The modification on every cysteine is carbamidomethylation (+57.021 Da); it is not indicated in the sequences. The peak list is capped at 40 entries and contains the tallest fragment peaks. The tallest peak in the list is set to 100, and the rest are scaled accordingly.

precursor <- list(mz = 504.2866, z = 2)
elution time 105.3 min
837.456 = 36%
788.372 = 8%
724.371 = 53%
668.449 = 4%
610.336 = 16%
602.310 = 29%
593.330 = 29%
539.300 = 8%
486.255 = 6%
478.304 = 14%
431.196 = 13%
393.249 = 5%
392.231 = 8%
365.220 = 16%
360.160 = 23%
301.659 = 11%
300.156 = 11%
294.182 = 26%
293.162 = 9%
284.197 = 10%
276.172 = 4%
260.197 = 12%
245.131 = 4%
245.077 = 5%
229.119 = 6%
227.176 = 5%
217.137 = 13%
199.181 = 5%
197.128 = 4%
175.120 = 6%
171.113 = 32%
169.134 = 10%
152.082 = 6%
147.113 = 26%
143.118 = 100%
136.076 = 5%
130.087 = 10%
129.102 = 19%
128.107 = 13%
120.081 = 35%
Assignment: GLLMDLAFK
Chance of being right: 99%
Could also be: -
Modified residues: none
Chemical formula: C47H78N10O12S
Monoisotopic mass: 1006.5521 Da
Explained intensity: 74%
Bond coverage: 7 of 8
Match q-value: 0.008
Taxon: Bombyx mori
Neutral mass: 1006.559 Da
Order taken from the database: G1-L2
Annotated peaks:
Imm-F 120.08
y1-H2O 129.10
y1-NH3 130.09
a2 143.12
y1 147.11
b2 171.11
int. LL-CO 199.18
int. LM-CO 217.14
int. LL 227.18
int. DL 229.12
int. LM 245.13
y2-H2O 276.17
b3 284.20
y2 294.18
int. DLA 300.16
int. LMD 360.16
y3 365.22
int. MDLA 431.20
y4 478.30
y5 593.33
y6 724.37
y7 837.46

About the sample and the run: The material is from Bombyx mori. Sample conditions: material: whole animal; time: pupa, day 3 post-pupation; stage: pupa. Protein digestion was performed with trypsin. Spectra were acquired by HCD fragmentation; the instrument was Orbitrap Exploris 480.